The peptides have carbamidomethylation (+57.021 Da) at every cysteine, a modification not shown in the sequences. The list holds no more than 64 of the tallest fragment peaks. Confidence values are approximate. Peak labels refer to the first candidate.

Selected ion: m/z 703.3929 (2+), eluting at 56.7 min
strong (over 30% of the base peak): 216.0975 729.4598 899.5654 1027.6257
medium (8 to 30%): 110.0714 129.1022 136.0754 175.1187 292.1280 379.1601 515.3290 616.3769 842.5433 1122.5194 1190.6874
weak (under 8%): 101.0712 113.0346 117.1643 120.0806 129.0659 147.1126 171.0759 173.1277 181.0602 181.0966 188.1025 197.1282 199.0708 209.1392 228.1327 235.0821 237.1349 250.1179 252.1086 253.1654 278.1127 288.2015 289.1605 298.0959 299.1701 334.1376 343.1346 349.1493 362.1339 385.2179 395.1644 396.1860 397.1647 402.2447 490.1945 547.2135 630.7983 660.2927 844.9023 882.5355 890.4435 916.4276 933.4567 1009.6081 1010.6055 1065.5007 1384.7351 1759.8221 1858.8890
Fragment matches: 175.1187 y1+, 288.2015 y2+, 402.2447 y3+, 515.3290 y4+, 616.3769 y5+, 729.4598 y6+, 842.5433 y7+, 899.5654 y8+, 1027.6257 y9+, 1190.6874 y10+, 216.0975 b2+, 379.1601 b3+, 385.2179 y3-NH3+, 882.5355 y8-NH3+, 1009.6081 y9-H2O+, 1010.6055 y9-NH3+, 199.0708 b2-NH3+, 362.1339 b3-NH3+, 490.1945 b4-NH3+, 547.2135 b5-NH3+, 660.2927 b6-NH3+, 188.1025 a2+, 228.1327 internal LN, 250.1179 internal NY-CO, 278.1127 internal NY, 292.1280 internal YQ, 299.1701 internal QGI, 349.1493 internal YQG, 101.0712 immonium Q, 136.0754 immonium Y
Proposed peptide: TNYQGILTLNIR (near certain, 99%)
Formula: C62H104N18O19
Monoisotopic mass: 1404.7725 Da
Intensity explained: 78%
Cleavages seen: 10 of 11
Protein: Myosin-binding protein C, fast-type (Mybpc2, Q5XKE0)
Taxon: Mus musculus
Measured neutral mass: 1404.771 Da

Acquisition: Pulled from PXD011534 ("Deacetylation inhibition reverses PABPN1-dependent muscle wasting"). Taxonomy: Mus musculus. Muscle protein reduced (DTT), alkylated (IAA), trypsin-digested; acetyl-lysine peptides enriched with PTMScan immunoaffinity beads, C18 cleanup; one-hour gradient on Q Exactive HF, technical duplicates. Recorded for this sample: genotype: PABPN1 knockdown (shRNA); extract: acetyl-lysine peptide enrichment. Digestion was done with trypsin.